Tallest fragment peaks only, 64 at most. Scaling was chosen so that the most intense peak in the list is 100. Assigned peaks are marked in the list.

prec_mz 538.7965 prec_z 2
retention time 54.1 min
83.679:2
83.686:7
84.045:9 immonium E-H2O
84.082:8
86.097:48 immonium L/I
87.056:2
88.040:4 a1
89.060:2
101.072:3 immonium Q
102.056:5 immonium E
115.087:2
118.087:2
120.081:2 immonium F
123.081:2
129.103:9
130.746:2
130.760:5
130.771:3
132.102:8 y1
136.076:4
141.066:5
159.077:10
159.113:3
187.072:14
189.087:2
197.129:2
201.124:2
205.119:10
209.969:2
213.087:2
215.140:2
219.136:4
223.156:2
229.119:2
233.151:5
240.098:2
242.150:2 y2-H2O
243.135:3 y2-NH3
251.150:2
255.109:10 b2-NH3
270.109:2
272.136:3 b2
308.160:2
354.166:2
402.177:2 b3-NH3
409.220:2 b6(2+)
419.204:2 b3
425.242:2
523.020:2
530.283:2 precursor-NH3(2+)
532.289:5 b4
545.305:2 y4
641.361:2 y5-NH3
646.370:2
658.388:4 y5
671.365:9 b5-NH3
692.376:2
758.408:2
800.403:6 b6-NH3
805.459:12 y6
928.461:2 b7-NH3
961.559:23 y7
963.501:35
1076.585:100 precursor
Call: DRFLREQI, probability 99%
Molecular formula: C47H77N15O14
Calculated monoisotopic mass: 1075.5774 Da
Precursor mass error: +0.9 ppm
Share of listed intensity explained: 61%
Bond coverage: 6 of 7
Source protein: La-related protein 7 (LARP7, Q4G0J3)
Residues: 54-61
Observed mass: 1075.578 Da
Residues whose order the peaks leave open: R5-E6

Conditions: Species sampled: Homo sapiens. Recorded for this sample: material: leukemic blasts; clinical group: acute myeloid leukemia; extract: MHC class I peptides. Take into account that no protease digestion was applied to these peptides. Instrument: Q Exactive HF.